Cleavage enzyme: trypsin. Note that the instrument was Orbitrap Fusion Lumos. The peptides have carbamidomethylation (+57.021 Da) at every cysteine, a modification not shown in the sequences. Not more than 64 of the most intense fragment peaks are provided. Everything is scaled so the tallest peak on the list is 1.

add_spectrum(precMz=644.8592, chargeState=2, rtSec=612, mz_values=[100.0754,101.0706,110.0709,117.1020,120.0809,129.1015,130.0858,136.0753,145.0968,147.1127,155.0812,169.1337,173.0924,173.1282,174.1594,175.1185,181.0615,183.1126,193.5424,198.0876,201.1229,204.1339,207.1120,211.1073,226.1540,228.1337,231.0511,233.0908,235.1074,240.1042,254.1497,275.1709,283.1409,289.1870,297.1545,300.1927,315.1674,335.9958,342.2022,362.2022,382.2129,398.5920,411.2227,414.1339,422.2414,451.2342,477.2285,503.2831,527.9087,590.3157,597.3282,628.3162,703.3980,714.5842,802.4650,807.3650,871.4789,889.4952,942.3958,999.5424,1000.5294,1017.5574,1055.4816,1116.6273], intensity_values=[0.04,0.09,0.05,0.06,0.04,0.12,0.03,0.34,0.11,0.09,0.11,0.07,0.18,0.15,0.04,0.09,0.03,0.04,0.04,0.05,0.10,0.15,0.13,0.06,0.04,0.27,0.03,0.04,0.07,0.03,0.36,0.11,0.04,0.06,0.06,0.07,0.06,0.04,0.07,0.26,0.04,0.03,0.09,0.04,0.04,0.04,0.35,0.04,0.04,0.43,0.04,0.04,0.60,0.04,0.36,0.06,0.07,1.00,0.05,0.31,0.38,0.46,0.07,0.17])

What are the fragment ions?
147.1127 = y1, 204.1339 = y2, 275.1709 = y3, 362.2022 = y4, 477.2285 = y5, 590.3157 = y6, 703.3980 = y7, 802.4650 = y8, 889.4952 = y9, 1017.5574 = y10, 1116.6273 = y11, 173.0924 = b2, 129.1015 = y1-H2O, 130.0858 = y1-NH3, 871.4789 = y9-H2O, 999.5424 = y10-H2O, 1000.5294 = y10-NH3, 155.0812 = b2-H2O, 254.1497 = b3-H2O, 382.2129 = b4-H2O, 145.0968 = a2, 173.1282 = int. TV-CO, 183.1126 = int. TV-H2O, 201.1229 = int. TV, 228.1337 = int. VQ, 297.1545 = int. VQS-H2O, 300.1927 = int. SVL, 315.1674 = int. VQS, 342.2022 = int. LLD, 101.0706 = Q immonium

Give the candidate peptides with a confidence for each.
  ATVQSVLLDSAGK - 0.99

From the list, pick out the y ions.
y1, y2, y3, y4, y5, y6, y7, y8, y9, y10 and y11.

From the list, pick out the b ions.
b2.

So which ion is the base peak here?
The identity of the m/z 889.4952 peak is y9: the last 9 residues (SVLLDSAGK), charge 1+.

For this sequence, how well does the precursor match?
Error in ppm: +0.3 (calculated m/z 644.8590).